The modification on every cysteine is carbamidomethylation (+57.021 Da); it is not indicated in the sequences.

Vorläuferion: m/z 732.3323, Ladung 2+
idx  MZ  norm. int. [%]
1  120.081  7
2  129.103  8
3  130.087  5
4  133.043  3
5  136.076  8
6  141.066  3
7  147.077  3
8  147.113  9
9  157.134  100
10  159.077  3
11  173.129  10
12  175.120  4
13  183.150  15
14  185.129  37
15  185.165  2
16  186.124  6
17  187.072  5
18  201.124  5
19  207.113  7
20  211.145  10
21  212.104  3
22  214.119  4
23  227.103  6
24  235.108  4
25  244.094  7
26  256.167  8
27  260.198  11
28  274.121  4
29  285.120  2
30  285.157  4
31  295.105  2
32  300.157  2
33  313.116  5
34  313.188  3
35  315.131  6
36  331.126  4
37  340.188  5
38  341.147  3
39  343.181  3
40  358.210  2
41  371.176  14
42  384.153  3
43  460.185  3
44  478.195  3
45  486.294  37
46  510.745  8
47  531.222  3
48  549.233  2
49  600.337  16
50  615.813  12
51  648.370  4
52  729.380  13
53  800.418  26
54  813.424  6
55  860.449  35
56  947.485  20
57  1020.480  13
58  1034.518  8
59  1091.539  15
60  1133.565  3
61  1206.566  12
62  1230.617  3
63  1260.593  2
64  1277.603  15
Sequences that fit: not identified
Measured neutral mass: 1462.650 Da

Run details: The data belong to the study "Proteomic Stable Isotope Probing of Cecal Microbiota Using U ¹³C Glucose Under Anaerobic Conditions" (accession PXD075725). The sample: organism: mouse cecal microbiota; treatment: 100% U-13C glucose labelling; medium: deoxygenated M9 medium with 0.3 g/L sodium thioglycolate; setting: anaerobic incubation. The protein sample was treated with trypsin for digestion. How were the spectra acquired? On Orbitrap Fusion Lumos, using HCD.